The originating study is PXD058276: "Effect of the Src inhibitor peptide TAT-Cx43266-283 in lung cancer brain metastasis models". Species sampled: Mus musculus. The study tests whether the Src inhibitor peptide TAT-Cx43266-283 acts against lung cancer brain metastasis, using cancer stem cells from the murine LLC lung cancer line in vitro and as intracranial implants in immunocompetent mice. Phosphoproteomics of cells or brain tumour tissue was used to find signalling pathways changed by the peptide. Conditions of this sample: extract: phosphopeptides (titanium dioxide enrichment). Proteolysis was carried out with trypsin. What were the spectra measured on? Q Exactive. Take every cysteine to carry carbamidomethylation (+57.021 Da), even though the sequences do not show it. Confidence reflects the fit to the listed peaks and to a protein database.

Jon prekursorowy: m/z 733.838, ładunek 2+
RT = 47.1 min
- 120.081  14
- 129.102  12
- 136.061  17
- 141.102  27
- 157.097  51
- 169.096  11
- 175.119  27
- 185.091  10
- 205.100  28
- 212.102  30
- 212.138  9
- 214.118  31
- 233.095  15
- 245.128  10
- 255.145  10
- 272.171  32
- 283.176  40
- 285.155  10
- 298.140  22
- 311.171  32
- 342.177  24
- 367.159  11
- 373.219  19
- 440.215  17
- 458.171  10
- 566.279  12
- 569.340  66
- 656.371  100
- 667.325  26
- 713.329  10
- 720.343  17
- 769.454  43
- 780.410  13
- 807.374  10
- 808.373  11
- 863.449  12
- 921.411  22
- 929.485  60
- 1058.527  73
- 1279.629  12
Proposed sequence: AAS[+79.9663]VECISPVTPR (secure, 99%)
Mods: phosphorylation on S3 | Chemical formula: C58H100N17O23PS | Calculated monoisotopic mass: 1465.6636 Da | Intensity explained: 58% | From protein: SHC-transforming protein 3 (Shc3, Q61120) | Position in protein: 352-364 | Precursor neutral mass: 1465.661 Da
Annotated peaks:
ion	m/z
y1	175.119
y2	272.171
y3	373.219
y5	569.340
y6	656.371
y7	769.454
y8	929.485
y9	1058.527
y2-NH3	255.145
b3-H3PO4	212.102
b4-H3PO4	311.171
b5-H3PO4	440.215
b7-H3PO4	713.329
int. SP-CO	157.097
int. SP	185.091